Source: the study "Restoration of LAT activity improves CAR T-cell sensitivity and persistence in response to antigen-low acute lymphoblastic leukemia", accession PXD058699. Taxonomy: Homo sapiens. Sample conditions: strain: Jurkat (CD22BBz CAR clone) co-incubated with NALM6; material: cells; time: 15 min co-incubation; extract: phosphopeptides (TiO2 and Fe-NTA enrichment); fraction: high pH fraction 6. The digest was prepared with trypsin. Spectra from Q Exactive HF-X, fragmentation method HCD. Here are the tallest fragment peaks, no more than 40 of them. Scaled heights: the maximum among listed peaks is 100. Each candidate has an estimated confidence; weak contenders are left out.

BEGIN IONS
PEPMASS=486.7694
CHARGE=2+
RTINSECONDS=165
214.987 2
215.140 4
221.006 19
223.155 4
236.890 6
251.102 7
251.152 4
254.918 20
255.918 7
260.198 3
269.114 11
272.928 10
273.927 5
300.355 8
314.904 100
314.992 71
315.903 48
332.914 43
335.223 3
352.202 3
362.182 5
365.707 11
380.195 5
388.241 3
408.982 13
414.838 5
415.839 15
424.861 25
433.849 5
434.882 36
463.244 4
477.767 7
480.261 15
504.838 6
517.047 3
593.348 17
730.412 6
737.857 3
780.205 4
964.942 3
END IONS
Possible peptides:
- ELHIQGNR[Label:13C(6)] (0.65)
- other (0.35)
Measured neutral mass: 971.524 Da
Peak assignments: 593.348 -> y5+, 480.261 -> y4+, 365.707 -> y6++, 477.767 -> parent-H2O++, 730.412 -> y6+, 380.195 -> b3+, 362.182 -> b3-H2O+, 215.140 -> a2+, 463.244 -> y4-NH3+, 352.202 -> y3+